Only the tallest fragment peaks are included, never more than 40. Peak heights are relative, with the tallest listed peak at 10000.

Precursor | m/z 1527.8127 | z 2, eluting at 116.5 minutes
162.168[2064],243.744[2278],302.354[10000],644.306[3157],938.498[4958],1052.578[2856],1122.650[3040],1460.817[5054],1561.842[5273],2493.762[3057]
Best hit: GEFTGVAVASFLQSVTPQLALGLETLYSR - tentative
Observed mass: 3053.611 Da
Fragment matches:
938.498,y8
1460.817,y13
1561.842,y14
644.306,b7-18

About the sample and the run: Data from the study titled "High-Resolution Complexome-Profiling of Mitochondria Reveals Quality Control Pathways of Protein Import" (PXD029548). Species sampled: Saccharomyces cerevisiae. Recorded for this sample: material: isolated mitochondria; extract: digitonin-solubilised protein complexes, blue native gel slice; fraction: gel slice 113. The digestion used trypsin. Recorded on Orbitrap Exploris 480.